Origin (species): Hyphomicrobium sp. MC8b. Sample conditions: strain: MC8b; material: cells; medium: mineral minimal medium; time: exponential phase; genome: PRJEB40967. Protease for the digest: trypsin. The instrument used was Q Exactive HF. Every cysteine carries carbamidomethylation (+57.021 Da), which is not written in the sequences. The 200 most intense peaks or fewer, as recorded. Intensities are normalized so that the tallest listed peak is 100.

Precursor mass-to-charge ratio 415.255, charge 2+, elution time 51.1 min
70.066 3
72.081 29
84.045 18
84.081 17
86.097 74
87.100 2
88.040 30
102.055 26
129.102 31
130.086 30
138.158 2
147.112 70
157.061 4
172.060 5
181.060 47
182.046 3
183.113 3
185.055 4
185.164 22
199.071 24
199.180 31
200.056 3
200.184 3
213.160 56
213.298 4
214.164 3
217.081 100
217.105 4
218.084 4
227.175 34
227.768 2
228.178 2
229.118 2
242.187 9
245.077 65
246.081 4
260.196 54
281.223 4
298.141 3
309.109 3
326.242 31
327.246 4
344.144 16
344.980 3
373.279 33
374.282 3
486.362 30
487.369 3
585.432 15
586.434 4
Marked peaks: y1 +K = 147.112, y2 +I = 260.196, y3 +L = 373.279, y4 +I = 486.362, y5 +V = 585.432, b2 +DE = 245.077, b3 +V = 344.144, y1-H2O = 129.102, y1-NH3 = 130.086, y2-H2O = 242.187, a1 = 88.040, a2 = 217.081, internal VI-CO = 185.164, internal IL-CO = 199.180, internal VI = 213.160, internal IL = 227.175, internal EV = 229.118, internal VIL = 326.242, immonium V = 72.081, immonium E-H2O = 84.045, immonium K-NH3 = 84.081, immonium L/I = 86.097, immonium E = 102.055, immonium L/I M+1 = 87.100, internal IL-CO M+1 = 200.184, internal VI M+1 = 214.164, a2 M+1 = 218.084, internal IL M+1 = 228.178, b2 M+1 = 246.081, internal VIL M+1 = 327.246, y3 M+1 = 374.282, y4 M+1 = 487.369, y5 M+1 = 586.434
Top hit: DEVILIK
ID confidence: very high, 99%
PTMs: none
Matched intensity: 88%
Order not fixed by the main ion series: D1-E2